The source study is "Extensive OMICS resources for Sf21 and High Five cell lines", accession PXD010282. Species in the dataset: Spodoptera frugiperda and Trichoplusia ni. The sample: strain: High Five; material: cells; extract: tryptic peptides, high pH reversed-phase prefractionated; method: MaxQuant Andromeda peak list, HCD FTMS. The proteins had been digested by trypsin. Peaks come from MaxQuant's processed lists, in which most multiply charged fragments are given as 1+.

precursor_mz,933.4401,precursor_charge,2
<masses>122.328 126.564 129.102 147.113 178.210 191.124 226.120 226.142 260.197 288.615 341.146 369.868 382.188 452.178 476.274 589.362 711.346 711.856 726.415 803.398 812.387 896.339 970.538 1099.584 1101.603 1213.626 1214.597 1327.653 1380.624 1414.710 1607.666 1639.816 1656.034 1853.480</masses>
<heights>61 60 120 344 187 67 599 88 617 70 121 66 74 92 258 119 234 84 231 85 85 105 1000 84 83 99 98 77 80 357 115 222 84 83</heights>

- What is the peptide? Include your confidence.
  * [Gln->pyro-Glu]-QDPQSNNEPFHLTDIK (99%)

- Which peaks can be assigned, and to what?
  147.11 is y1, 260.20 is y2, 476.27 is y4, 589.36 is y5, 726.42 is y6, 970.54 is y8, 1099.58 is y9, 1213.63 is y10, 1327.65 is y11, 1414.71 is y12, 1639.82 is y14, 452.18 is b4, 896.34 is b8, 129.10 is y1-18, 226.12 is internal PQ, 341.15 is internal DPQ, 382.19 is internal PFH, 711.35 is internal PFHLTD